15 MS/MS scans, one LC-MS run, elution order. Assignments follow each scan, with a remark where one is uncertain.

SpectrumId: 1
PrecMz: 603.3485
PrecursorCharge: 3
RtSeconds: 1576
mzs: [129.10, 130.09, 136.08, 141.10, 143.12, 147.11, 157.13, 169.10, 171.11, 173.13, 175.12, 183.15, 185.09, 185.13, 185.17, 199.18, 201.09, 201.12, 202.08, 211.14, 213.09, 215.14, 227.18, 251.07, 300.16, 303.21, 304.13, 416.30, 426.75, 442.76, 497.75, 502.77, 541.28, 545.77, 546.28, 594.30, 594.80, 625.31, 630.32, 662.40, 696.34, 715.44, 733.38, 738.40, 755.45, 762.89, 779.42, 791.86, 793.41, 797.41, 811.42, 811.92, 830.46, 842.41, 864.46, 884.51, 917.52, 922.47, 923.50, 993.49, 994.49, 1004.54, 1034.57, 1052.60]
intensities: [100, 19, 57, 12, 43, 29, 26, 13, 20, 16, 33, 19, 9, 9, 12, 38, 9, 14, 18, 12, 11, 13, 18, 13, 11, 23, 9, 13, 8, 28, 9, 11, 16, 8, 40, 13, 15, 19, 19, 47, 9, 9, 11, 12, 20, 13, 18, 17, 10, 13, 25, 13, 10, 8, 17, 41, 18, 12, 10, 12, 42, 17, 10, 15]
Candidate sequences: {"KLKAENAPAPDLEVAIK selected as M+1": "more likely than not"}
Interpreted peaks:
129.10 → y(1)-18
130.09 → y(1)-17
147.11 → y(1)
426.75 → b(8)^2
442.76 → y(8)^2
755.45 → b(7)
884.51 → y(8)
1052.60 → y(10)

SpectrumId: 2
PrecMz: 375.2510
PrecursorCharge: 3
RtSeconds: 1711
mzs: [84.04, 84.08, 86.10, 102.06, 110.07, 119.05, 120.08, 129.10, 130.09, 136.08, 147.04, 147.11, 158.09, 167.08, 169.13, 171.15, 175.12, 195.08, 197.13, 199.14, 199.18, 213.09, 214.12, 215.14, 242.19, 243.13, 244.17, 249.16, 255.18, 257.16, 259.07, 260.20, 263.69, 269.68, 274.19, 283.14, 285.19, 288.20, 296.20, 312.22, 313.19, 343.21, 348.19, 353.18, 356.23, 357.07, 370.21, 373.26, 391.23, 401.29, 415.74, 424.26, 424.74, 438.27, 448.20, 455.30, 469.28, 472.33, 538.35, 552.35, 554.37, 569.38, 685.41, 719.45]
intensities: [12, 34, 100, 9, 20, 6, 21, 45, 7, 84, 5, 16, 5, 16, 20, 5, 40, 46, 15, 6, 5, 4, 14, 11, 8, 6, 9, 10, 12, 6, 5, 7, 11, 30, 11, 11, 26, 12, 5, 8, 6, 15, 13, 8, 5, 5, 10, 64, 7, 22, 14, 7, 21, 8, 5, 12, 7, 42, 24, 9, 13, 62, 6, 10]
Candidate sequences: {"LKVNVPVVVR selected as M+1": "almost certain"}
Interpreted peaks:
84.08 → imm(K-17)
86.10 → imm(L/I)
158.09 → y(1)-17
175.12 → y(1)
242.19 → b(2)
257.16 → y(2)-17
274.19 → y(2)
285.19 → y(5)^2
296.20 → internal VPV
313.19 → internal VNV
356.23 → y(3)-17
373.26 → y(3)
438.27 → b(4)-17
455.30 → b(4)
472.33 → y(4)
552.35 → y(5)-17
554.37 → b(5)
569.38 → y(5)

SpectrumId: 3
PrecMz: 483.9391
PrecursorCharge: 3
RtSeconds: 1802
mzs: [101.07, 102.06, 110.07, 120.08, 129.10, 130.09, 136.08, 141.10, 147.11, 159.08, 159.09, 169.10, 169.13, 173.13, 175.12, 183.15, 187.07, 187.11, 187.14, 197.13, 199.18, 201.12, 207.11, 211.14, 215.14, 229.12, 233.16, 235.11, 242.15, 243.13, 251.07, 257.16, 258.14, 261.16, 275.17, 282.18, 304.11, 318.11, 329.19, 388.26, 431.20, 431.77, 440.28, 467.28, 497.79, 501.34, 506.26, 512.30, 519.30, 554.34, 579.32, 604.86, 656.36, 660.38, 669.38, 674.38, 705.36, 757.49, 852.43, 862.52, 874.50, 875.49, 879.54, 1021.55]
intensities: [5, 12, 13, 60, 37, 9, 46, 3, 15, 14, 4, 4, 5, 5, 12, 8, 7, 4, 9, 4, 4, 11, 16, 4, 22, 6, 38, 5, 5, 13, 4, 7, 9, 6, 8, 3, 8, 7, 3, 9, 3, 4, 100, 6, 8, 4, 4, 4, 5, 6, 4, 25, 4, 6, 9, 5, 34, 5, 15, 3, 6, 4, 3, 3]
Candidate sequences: {"DALKVEYEIIQK selected as M+1": "almost certain"}
Protein match: Uncharacterized protein (pdam_00001018, A0A3M6T619)
Interpreted peaks:
101.07 → imm(Q)
102.06 → imm(E)
129.10 → y(1)-18
130.09 → y(1)-17
136.08 → imm(Y)
147.11 → y(1)
159.08 → a(2)
187.07 → b(2)
257.16 → y(2)-18
258.14 → y(2)-17
275.17 → y(2)
388.26 → y(3)
501.34 → y(4)
656.36 → b(6)
1021.55 → y(8)

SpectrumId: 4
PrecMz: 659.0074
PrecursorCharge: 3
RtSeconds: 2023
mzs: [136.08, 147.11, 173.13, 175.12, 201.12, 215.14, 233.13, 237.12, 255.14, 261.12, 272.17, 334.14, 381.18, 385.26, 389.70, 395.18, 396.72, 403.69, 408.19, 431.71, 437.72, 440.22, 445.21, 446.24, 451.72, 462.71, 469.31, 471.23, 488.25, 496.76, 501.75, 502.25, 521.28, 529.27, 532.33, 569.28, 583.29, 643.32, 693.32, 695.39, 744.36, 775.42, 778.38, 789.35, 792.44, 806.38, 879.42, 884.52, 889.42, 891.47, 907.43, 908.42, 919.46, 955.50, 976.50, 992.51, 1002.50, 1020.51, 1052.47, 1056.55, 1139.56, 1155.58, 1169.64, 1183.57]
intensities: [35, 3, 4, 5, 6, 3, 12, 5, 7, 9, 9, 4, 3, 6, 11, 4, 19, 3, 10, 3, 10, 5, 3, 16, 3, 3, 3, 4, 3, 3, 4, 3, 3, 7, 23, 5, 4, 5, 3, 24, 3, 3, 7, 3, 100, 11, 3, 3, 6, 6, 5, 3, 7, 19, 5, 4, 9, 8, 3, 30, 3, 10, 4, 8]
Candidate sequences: {"RKEDNYLTYPYFIPR": "more likely than not"}
Interpreted peaks:
136.08 → imm(Y)
175.12 → y(1)
215.14 → internal LT
233.13 → internal YP-28
255.14 → y(2)-17
261.12 → internal YP
272.17 → y(2)
385.26 → y(3)
395.18 → b(6)-17^2
396.72 → y(6)^2
403.69 → b(6)^2
408.19 → internal PYF
451.72 → b(7)-17^2
501.75 → b(8)-18^2
502.25 → b(8)-17^2
521.28 → internal PYFI
529.27 → b(4)
532.33 → y(4)
583.29 → b(9)-18^2
643.32 → b(5)
695.39 → y(5)
775.42 → y(6)-17
778.38 → a(6)
789.35 → b(6)-17
792.44 → y(6)
806.38 → b(6)
891.47 → a(7)
919.46 → b(7)
955.50 → y(7)
992.51 → a(8)
1002.50 → b(8)-18
1020.51 → b(8)
1056.55 → y(8)
1155.58 → a(9)
1169.64 → y(9)
1183.57 → b(9)

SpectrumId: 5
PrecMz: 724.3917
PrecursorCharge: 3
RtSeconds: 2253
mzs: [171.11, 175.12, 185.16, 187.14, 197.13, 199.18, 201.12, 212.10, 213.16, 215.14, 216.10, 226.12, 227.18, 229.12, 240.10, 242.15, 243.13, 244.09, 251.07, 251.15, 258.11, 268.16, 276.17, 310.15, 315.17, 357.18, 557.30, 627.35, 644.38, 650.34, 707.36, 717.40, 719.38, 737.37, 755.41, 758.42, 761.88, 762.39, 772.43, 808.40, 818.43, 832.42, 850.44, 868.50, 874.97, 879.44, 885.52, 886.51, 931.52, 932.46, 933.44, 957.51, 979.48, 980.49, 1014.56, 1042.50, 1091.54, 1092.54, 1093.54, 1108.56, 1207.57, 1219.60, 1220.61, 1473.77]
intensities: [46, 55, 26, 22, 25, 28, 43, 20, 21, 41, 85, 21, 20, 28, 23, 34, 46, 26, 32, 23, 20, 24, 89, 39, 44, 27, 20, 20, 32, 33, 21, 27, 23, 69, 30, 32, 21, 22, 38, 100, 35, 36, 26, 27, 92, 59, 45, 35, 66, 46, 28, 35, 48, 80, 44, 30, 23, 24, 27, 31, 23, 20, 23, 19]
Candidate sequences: {"SQVLELENELELQQQQIK selected as M+2": "highly likely"}
Protein match: Uncharacterized protein (PMEA_00005546, A0AAU9WHA3)
Interpreted peaks:
216.10 → b(2)
315.17 → b(3)
557.30 → b(5)
627.35 → y(5)-17
644.38 → y(5)
755.41 → y(6)-17
772.43 → y(6)
868.50 → y(7)-17
885.52 → y(7)
1014.56 → y(8)
1042.50 → b(9)

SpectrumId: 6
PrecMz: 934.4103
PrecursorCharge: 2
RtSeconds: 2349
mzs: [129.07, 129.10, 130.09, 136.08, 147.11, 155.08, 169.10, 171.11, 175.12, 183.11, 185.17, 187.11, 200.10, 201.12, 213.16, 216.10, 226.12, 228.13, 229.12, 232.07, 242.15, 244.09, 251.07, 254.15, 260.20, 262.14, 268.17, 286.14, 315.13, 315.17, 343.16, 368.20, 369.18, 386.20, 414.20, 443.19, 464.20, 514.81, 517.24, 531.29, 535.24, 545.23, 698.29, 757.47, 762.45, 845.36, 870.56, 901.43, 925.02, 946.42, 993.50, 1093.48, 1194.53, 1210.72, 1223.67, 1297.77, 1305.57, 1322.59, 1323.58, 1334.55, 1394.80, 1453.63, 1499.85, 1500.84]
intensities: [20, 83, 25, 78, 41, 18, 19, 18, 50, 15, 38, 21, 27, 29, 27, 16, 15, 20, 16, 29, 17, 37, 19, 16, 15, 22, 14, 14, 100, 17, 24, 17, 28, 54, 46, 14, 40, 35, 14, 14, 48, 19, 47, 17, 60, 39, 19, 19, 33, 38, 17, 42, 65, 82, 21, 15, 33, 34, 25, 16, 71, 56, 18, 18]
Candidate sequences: {"AGADVMQTFTFYASDDK selected as M+1": "almost certain"}
Interpreted peaks:
129.07 → b(2)
129.10 → y(1)-18
130.09 → y(1)-17
136.08 → imm(Y)
147.11 → y(1)
200.10 → b(3)
244.09 → internal GAD
262.14 → y(2)
286.14 → internal ADV
315.13 → b(4)
343.16 → internal GADV
386.20 → a(5)
414.20 → b(5)
464.20 → y(4)
517.24 → a(6)
535.24 → y(5)
545.23 → b(6)
698.29 → y(6)
845.36 → y(7)
946.42 → y(8)
1093.48 → y(9)
1194.53 → y(10)
1305.57 → y(11)-17
1322.59 → y(11)
1453.63 → y(12)

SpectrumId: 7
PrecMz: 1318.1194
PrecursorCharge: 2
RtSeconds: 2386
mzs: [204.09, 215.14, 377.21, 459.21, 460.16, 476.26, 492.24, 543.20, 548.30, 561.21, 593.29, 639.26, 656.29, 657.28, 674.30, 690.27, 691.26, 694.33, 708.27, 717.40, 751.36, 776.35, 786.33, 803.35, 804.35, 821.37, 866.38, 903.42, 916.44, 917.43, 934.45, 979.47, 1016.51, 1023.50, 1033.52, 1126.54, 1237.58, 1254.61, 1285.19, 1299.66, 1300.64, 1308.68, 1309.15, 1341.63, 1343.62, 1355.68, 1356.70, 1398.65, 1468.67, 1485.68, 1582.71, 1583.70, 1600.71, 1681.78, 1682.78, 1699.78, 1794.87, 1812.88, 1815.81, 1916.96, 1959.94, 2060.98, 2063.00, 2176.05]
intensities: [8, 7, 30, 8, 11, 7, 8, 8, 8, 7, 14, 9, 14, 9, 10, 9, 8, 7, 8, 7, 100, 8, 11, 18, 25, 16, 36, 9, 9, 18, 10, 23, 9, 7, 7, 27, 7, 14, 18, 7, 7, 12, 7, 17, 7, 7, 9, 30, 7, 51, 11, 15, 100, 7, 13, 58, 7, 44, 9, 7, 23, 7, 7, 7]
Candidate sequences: {"ITDENTFLVDSGSQFLDGTTDTTR selected as M+2": "almost certain"}
Interpreted peaks:
215.14 → b(2)
377.21 → y(3)
459.21 → b(4)
492.24 → y(4)
593.29 → y(5)
656.29 → b(6)-18
657.28 → b(6)-17
674.30 → b(6)
694.33 → y(6)
751.36 → y(7)
803.35 → b(7)-18
804.35 → b(7)-17
821.37 → b(7)
866.38 → y(8)
916.44 → b(8)-18
917.43 → b(8)-17
934.45 → b(8)
979.47 → y(9)
1033.52 → b(9)
1126.54 → y(10)
1254.61 → y(11)
1341.63 → y(12)
1398.65 → y(13)
1485.68 → y(14)
1582.71 → y(15)-18
1600.71 → y(15)
1699.78 → y(16)
1812.88 → y(17)
1959.94 → y(18)
2060.98 → y(19)

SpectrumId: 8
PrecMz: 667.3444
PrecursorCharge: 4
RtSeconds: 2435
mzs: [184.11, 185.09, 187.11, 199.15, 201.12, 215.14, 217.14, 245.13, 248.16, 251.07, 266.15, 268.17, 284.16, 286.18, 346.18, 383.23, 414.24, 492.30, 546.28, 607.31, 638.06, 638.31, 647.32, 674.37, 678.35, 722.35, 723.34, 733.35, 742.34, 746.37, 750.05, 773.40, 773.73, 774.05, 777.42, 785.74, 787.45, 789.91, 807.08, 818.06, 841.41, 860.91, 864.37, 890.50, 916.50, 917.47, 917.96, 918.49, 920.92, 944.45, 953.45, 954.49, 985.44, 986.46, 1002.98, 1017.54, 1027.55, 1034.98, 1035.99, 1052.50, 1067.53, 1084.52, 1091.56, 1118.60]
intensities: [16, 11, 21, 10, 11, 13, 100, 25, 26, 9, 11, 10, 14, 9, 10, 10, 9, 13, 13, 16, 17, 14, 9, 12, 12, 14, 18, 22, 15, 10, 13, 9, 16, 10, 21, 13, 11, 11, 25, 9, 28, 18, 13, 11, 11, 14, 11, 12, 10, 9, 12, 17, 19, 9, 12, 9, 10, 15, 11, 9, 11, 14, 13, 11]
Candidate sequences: {"MLTALGDKLTEAQAEHIVAM(ox)FETK selected as M+3": "highly likely"}
Protein match: EF-hand domain-containing protein (pdam_00003671, A0A3M6V177)
Interpreted peaks:
217.14 → a(2)
245.13 → b(2)
248.16 → y(2)
268.17 → internal LTA-18
286.18 → internal LTA
346.18 → b(3)
414.24 → internal LGDK
546.28 → y(9)^2
678.35 → b(13)-17^2
742.34 → y(6)
773.40 → y(21)^3
773.73 → y(21)^3+i
777.42 → y(7)-64
807.08 → y(22)^3
841.41 → y(7)
860.91 → y(15)^2
890.50 → y(8)-64
954.49 → y(8)
1027.55 → b(10)-17
1067.53 → y(19)^2
1091.56 → y(9)

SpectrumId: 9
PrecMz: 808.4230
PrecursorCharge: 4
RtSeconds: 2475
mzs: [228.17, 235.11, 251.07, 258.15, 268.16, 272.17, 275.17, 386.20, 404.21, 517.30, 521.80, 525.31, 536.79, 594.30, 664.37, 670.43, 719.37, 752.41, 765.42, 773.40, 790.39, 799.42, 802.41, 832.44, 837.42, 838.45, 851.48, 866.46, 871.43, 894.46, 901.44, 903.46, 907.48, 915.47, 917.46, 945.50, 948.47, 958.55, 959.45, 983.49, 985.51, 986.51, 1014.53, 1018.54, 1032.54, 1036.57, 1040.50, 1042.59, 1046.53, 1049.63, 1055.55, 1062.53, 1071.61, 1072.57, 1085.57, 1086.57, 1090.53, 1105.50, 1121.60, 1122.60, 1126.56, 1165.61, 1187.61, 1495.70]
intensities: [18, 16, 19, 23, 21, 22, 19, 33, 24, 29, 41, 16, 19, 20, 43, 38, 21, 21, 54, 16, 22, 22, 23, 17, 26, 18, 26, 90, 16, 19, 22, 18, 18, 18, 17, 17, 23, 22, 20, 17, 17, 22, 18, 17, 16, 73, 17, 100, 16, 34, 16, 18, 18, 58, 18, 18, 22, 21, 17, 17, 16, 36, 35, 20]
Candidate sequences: {"VVVKPFPPGQYASYSLSNEEGLTTFIEQK selected as M+2": "highly likely"}
Interpreted peaks:
258.15 → y(2)-17
275.17 → y(2)
386.20 → y(3)-18
404.21 → y(3)
517.30 → y(4)
525.31 → b(10)^2
664.37 → y(5)
670.43 → b(6)
765.42 → y(6)
802.41 → b(15)-17^2
866.46 → y(7)
1032.54 → b(19)^2
1036.57 → y(9)
1049.63 → b(10)
1090.53 → y(19)^2
1165.61 → y(10)

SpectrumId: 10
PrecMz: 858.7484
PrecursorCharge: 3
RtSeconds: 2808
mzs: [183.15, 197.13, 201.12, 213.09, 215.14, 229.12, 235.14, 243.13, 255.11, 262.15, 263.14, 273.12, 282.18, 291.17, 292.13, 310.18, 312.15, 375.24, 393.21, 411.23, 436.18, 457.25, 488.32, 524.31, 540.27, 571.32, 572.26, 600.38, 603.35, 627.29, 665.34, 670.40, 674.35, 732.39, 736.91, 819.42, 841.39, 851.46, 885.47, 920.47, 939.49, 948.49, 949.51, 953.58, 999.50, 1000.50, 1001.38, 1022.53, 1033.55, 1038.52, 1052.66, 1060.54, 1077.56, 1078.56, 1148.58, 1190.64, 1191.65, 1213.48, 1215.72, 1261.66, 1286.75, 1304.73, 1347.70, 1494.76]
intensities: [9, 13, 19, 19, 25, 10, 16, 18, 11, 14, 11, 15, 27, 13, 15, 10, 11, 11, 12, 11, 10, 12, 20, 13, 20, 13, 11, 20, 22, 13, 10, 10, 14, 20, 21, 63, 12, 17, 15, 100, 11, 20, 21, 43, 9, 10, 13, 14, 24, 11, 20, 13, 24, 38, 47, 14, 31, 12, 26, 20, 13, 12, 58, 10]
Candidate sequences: {"GSQYQIGENTFPDLHSIIDFYK selected as M+2": "about even", "GSQYQIGEN(deam)TFPDLHSIIDFYK selected as M+1": "less likely", "GSQYQ(deam)IGENTFPDLHSIIDFYK selected as M+1": "less likely"}
A deamidated peptide is hard to tell from a heavier isotope of the unmodified one.
Interpreted peaks (first sequence):
255.11 → b(3)-18
273.12 → b(3)
310.18 → y(2)
436.18 → b(4)
457.25 → y(3)
572.26 → y(4)
665.34 → y(11)-18^2
674.35 → y(11)^2
885.47 → y(7)
1022.53 → y(8)
1347.70 → y(11)
1494.76 → y(12)

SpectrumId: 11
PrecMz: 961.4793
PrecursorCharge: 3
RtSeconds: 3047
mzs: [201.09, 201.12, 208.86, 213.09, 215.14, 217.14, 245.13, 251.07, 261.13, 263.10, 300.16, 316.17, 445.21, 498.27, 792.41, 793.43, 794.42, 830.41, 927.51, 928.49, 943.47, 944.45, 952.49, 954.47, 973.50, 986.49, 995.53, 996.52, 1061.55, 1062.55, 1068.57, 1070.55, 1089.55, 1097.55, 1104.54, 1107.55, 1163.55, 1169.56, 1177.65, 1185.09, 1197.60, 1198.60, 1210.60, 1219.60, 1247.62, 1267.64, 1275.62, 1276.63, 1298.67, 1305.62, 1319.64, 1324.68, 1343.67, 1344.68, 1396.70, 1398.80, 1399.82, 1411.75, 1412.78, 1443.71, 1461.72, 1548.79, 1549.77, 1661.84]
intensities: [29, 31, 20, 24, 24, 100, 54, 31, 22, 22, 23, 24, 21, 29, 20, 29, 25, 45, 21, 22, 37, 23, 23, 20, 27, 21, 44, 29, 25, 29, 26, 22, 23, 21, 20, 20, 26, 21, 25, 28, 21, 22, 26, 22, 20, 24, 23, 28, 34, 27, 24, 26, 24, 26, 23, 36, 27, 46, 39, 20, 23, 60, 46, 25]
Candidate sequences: {"MIAEVDTTNSGTISYTEFLTMMLGKK selected as M+1": "highly likely"}
Protein match: EF-hand domain-containing protein (PMEA_00022043, A0AAU9VSZ1)
Interpreted peaks:
217.14 → a(2)
245.13 → b(2)
300.16 → internal AEV
316.17 → b(3)
445.21 → b(4)
1061.55 → y(19)^2
1068.57 → y(9)
1169.56 → y(21)^2
1210.60 → y(22)-17^2
1298.67 → y(11)
1443.71 → y(12)-18
1461.72 → y(12)
1548.79 → y(13)
1661.84 → y(14)

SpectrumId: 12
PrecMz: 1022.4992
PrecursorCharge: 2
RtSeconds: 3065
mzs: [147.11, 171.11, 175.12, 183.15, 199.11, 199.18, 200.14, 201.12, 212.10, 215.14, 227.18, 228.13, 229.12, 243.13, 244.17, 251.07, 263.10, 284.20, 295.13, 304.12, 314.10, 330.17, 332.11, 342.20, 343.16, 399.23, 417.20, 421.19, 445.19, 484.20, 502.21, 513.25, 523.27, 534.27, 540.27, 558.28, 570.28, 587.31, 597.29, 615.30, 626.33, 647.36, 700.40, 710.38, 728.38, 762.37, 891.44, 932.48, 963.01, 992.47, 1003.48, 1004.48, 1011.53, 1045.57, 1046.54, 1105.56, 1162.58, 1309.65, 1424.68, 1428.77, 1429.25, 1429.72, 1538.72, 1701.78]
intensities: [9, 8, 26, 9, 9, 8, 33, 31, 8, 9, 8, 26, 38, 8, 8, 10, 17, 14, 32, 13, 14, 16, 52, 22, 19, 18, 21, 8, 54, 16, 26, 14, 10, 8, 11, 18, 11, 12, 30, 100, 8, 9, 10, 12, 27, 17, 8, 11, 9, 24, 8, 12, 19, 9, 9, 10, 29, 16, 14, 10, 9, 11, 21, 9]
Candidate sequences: {"DILYNDFGLTEDIIMDR selected as M+1": "almost certain"}
Protein match: EF-hand domain-containing protein (pdam_00018599, A0A3M6UMF0)
Interpreted peaks:
175.12 → y(1)
201.12 → a(2)
229.12 → b(2)
342.20 → b(3)
421.19 → y(3)
534.27 → y(4)
647.36 → y(5)
762.37 → y(6)
891.44 → y(7)
992.47 → y(8)
1105.56 → y(9)
1162.58 → y(10)
1309.65 → y(11)
1424.68 → y(12)
1538.72 → y(13)
1701.78 → y(14)

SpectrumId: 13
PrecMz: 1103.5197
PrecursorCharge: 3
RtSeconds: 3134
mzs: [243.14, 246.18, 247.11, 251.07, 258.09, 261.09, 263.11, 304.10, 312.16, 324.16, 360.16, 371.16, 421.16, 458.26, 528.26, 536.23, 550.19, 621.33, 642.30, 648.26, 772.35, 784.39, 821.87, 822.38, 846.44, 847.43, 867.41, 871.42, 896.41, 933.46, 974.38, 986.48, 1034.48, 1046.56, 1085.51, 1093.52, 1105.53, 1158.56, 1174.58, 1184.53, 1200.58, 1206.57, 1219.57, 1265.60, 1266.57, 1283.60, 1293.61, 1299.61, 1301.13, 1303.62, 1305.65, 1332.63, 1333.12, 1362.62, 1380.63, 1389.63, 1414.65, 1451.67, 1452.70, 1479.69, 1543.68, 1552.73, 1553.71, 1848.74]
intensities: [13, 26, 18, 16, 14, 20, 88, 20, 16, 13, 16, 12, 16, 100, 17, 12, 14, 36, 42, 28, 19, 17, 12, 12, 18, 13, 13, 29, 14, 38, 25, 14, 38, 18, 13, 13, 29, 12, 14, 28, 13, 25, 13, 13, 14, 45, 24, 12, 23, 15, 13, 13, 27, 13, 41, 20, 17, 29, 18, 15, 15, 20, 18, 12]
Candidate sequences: {"GVGM(ox)TADPDNPLVMEVLTASSTAYSYYPDVK selected as M+1": "almost certain"}
Interpreted peaks:
246.18 → y(2)
261.09 → internal ME
312.16 → internal PDV
360.16 → internal VME
458.26 → y(4)
621.33 → y(5)
648.26 → b(7)
784.39 → y(6)
871.42 → y(7)
974.38 → b(10)
1034.48 → y(8)
1105.53 → y(9)
1158.56 → y(21)-18^2
1184.53 → b(12)
1206.57 → y(10)
1265.60 → b(13)-18
1266.57 → b(13)-17
1283.60 → b(13)
1293.61 → y(11)
1362.62 → y(12)-18
1380.63 → y(12)
1414.65 → b(14)
1451.67 → y(13)
1479.69 → b(15)-64
1543.68 → b(15)
1552.73 → y(14)

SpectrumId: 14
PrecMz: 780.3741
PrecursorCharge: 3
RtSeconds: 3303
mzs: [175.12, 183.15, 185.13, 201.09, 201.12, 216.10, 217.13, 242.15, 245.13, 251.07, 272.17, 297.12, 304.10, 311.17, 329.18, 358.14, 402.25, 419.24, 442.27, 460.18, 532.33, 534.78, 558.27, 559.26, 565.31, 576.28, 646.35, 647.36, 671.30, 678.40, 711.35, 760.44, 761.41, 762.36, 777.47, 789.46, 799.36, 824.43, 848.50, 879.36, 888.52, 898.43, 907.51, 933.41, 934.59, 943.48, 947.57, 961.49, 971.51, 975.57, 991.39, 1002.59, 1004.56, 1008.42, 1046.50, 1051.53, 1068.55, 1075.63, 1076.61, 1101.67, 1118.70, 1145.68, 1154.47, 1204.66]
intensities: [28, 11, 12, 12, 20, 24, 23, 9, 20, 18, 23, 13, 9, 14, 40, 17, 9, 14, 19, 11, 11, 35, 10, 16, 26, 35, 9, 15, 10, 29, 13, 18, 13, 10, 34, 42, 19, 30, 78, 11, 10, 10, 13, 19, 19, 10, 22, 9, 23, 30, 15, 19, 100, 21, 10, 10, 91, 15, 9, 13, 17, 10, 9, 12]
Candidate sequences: {"LSNYESNAEYVPFLEM(ox)LFR selected as M+1": "highly likely"}
Protein match: Eukaryotic translation initiation factor 3 30 kDa subunit (PMEA_00010078, A0AAU9VLP7)
Interpreted peaks:
175.12 → y(1)
201.12 → b(2)
534.78 → y(8)^2
647.36 → y(5)-64
711.35 → y(5)
824.43 → y(6)
907.51 → y(7)-64
971.51 → y(7)
991.39 → b(9)-17
1004.56 → y(8)-64
1008.42 → b(9)
1051.53 → y(8)-17
1068.55 → y(8)
1154.47 → b(10)-17

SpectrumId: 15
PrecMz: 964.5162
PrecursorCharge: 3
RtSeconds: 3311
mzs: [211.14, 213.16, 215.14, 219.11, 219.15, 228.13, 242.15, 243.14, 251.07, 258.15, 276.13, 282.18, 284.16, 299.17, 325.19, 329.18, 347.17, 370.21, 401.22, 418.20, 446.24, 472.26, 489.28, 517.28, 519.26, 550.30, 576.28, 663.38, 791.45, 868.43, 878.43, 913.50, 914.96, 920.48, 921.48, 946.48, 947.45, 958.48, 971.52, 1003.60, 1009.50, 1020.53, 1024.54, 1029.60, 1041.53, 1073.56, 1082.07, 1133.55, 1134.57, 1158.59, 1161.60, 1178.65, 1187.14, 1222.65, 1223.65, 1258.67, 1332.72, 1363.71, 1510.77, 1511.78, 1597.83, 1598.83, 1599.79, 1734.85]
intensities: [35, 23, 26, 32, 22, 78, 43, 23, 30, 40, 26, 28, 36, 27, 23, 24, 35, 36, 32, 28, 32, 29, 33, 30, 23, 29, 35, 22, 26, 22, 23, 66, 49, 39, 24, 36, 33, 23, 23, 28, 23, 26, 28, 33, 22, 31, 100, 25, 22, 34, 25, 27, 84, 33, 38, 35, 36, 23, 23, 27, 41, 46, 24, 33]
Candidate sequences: {"GAVFAAPLPLAFHSFTTQIEQLQQFK selected as M+2": "highly likely"}
Interpreted peaks:
228.13 → b(3)
282.18 → internal APL
370.21 → internal QLQ
446.24 → b(5)
489.28 → a(6)
517.28 → b(6)
550.30 → y(4)
663.38 → y(5)
791.45 → y(6)
920.48 → y(7)
1024.54 → y(17)-18^2
1041.53 → b(20)-17^2
1073.56 → y(18)-17^2
1082.07 → y(18)^2
1161.60 → b(22)-18^2
1187.14 → y(20)^2
1222.65 → y(21)^2
1363.71 → y(11)
1510.77 → y(12)
1597.83 → y(13)
1598.83 → y(13)+i
1734.85 → y(14)

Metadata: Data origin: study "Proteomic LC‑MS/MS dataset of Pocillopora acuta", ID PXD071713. The sample originates from Pocillopora acuta. Conditions of this sample: material: whole larvae (pool of 10); time: planula larva. For digestion, trypsin was used. Fragmentation: HCD; instrument: Q Exactive HF.